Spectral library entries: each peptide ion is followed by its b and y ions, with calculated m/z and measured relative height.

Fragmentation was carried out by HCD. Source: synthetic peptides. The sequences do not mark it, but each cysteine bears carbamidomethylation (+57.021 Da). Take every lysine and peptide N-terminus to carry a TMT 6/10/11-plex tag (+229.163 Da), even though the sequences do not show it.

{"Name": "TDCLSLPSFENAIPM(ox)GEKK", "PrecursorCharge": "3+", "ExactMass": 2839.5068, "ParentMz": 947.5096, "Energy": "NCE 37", "MZ": [331.218, 367.270, 376.276, 446.245, 460.302, 582.347, 606.275, 638.889, 719.360, 733.534, 806.392, 862.576, 919.476, 961.526, 1016.528, 1103.560, 1163.686, 1250.629, 1379.671, 1493.714, 1564.751], "ab": [6, 7, 17, 22, 5, 32, 16, 2, 20, 10, 60, 2, 100, 3, 2, 10, 22, 4, 4, 3, 3], "annotation": ["b1", "y2^2", "y1", "b2", "y4^2", "y6^2", "b3", "y7^2", "b4", "y2", "b5", "y3", "b6", "y13^2", "b7", "b8", "y6", "b9", "b10", "b11", "b12"]}

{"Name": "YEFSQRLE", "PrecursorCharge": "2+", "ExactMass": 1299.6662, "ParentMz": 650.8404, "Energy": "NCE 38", "MZ": [148.060, 261.145, 393.234, 417.246, 520.772, 522.276, 545.304, 577.314, 632.336, 669.345, 756.377, 779.405, 884.435, 908.447], "ab": [19, 25, 31, 12, 100, 69, 6, 12, 19, 62, 44, 38, 25, 25], "annotation": ["y1", "y2", "b1", "y3", "b6^2", "b2", "y4", "b7^2", "y5", "b3", "b4", "y6", "b5", "y7"]}

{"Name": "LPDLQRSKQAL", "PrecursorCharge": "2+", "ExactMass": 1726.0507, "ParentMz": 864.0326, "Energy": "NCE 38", "MZ": [343.254, 440.307, 476.793, 530.327, 555.334, 586.869, 644.383, 668.418, 688.456, 692.909, 698.937, 762.967, 775.488, 796.477, 798.485, 931.589, 952.578, 1039.610, 1059.647, 1172.731, 1287.758, 1384.811], "ab": [100, 2, 2, 7, 38, 54, 2, 3, 5, 32, 7, 12, 11, 3, 10, 3, 2, 1, 5, 29, 3, 64], "annotation": ["b1", "b2", "b6^2", "y7^2", "b3", "y8^2", "y9^2", "b4", "y4", "y10^2", "b8^2", "b9^2", "y5", "b5", "b10^2", "y6", "b6", "b7", "y7", "y8", "y9", "y10"]}

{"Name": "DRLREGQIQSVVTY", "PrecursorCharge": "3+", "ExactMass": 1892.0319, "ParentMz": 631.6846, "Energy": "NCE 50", "MZ": [182.081, 251.153, 283.129, 345.197, 385.745, 450.267, 478.777, 501.298, 542.807, 599.349, 614.382, 663.378, 706.894, 956.547, 1084.606], "ab": [100, 7, 29, 31, 8, 6, 32, 6, 38, 19, 3, 12, 4, 2, 1], "annotation": ["y1", "b2^2", "y2", "b1", "b4^2", "b5^2", "b6^2", "b2", "b7^2", "b8^2", "b3", "b9^2", "b10^2", "b6", "b7"]}